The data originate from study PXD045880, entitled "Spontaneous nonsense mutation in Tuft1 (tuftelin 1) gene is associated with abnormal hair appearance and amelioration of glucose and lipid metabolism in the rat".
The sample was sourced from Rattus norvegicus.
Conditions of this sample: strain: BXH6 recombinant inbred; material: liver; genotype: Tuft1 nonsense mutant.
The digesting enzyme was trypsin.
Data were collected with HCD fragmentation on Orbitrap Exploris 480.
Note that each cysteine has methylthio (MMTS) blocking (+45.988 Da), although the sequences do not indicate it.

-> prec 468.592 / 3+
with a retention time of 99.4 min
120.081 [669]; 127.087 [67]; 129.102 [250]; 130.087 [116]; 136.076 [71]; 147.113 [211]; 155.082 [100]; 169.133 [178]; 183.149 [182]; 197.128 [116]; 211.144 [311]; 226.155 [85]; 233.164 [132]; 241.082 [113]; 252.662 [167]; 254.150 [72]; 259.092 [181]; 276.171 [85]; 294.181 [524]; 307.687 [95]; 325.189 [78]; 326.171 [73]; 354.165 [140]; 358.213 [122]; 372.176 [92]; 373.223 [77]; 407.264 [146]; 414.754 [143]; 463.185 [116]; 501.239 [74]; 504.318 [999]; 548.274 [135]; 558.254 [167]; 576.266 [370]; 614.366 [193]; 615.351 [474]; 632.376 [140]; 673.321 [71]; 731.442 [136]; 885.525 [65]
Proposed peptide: EEIFGPVQPLFK (prob. 99%)
Modifications: none
Share of listed intensity explained: 89%
Organism: Rattus norvegicus
Measured neutral mass: 1402.754 Da
Annotated peaks: 147.113 [y1+]; 294.181 [y2+]; 407.264 [y3+]; 504.318 [y4+]; 252.662 [y4++]; 632.376 [y5+]; 731.442 [y6+]; 414.754 [y7++]; 885.525 [y8+]; 259.092 [b2+]; 372.176 [b3+]; 576.266 [b5+]; 673.321 [b6+]; 129.102 [y1-H2O+]; 130.087 [y1-NH3+]; 276.171 [y2-H2O+]; 615.351 [y5-NH3+]; 241.082 [b2-H2O+]; 354.165 [b3-H2O+]; 501.239 [b4-H2O+]; 558.254 [b5-H2O+]; 548.274 [a5+]; 127.087 [int(GP-CO)]; 155.082 [int(GP)]; 169.133 [int(PV-CO)]; 183.149 [int(PL-CO)]; 197.128 [int(PV)]; 211.144 [int(PL)]; 254.150 [int(GPV)]; 325.189 [int(PVQ)]; 358.213 [int(PLF)]; 120.081 [imm. F]